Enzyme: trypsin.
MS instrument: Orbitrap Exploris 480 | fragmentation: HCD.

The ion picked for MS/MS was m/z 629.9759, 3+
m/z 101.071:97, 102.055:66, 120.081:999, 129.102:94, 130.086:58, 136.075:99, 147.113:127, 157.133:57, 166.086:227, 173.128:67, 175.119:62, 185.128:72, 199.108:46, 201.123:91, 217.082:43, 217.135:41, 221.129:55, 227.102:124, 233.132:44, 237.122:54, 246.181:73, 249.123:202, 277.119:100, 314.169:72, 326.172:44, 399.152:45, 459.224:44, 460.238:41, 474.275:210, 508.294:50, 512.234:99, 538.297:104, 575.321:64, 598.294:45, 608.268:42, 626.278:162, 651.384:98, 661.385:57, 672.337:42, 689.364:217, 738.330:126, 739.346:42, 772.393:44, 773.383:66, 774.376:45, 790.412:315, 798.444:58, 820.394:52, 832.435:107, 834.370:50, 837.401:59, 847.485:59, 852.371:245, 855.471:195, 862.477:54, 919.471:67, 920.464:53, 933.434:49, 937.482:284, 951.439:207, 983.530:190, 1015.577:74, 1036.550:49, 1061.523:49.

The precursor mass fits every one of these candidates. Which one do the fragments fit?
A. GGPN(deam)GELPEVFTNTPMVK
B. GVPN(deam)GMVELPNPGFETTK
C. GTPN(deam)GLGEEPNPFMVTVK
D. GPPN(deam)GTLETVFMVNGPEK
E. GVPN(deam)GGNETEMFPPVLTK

Choice A, GGPN(deam)GELPEVFTNTPMVK. How many b and y ions match? 11 for A, 1 for B, 3 for C, 2 for D and 1 for E.

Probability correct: 90%
Ion assignments:
m/z 147.113: y1
m/z 246.181: y2
m/z 474.275: y4
m/z 575.321: y5
m/z 689.364: y6
m/z 790.412: y7
m/z 937.482: y8
m/z 1036.550: y9
m/z 626.278: b7
m/z 852.371: b9
m/z 951.439: b10
m/z 129.102: y1-H2O
m/z 130.086: y1-NH3
m/z 672.337: y6-NH3
m/z 773.383: y7-NH3
m/z 919.471: y8-H2O
m/z 460.238: y8-H2O 2+
m/z 608.268: b7-H2O
m/z 933.434: b10-H2O
m/z 199.108: int. TP
m/z 221.129: int. FT-CO
m/z 227.102: int. PE
m/z 249.123: int. FT
m/z 326.172: int. PEV
m/z 399.152: int. PN(deam)GE
m/z 512.234: int. PN(deam)GEL
m/z 102.055: imm E
m/z 120.081: imm F